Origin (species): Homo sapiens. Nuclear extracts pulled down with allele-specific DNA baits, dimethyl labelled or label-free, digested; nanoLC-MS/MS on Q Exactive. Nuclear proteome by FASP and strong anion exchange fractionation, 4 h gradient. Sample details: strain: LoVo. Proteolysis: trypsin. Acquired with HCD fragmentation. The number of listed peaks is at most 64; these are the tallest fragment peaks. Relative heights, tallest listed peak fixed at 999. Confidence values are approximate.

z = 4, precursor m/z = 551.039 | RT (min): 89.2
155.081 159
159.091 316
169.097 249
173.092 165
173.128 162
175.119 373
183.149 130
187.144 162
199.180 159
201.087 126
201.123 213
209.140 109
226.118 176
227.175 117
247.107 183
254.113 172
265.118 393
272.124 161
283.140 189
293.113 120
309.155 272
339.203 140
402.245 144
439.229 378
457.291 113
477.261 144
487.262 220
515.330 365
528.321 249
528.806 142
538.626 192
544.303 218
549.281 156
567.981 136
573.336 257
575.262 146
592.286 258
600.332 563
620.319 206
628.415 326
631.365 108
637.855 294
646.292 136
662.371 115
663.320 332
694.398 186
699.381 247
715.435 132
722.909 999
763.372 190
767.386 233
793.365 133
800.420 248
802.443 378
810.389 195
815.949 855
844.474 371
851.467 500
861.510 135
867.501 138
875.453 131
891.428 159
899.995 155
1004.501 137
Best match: EAAMPAWGLEQRPHVAGKPR
Confidence in the match: high
Modifications: none; Formula: C97H153N31O26S; Theoretical neutral mass: 2200.1324 Da; Matched intensity: 44%; Bond coverage: 13 of 19; Protein match: Protein CUSTOS (CUSTOS, Q96C57); Protein's organism: Homo sapiens; Neutral mass: 2200.127 Da
Identified fragments: 159.091 -> immonium W, 169.097 -> internal PA, 173.092 -> a2+, 175.119 -> y1+, 201.087 -> b2+, 254.113 -> b3-H2O+, 272.124 -> b3+, 457.291 -> y4+, 528.321 -> y5+, 544.303 -> y14+++, 567.981 -> y15+++, 573.336 -> y10++, 600.332 -> y16+++, 637.855 -> y11++, 694.398 -> y12++, 722.909 -> y13++, 815.949 -> y14++, 844.474 -> y8-NH3+, 851.467 -> y15++, 861.510 -> y8+, 899.995 -> y16++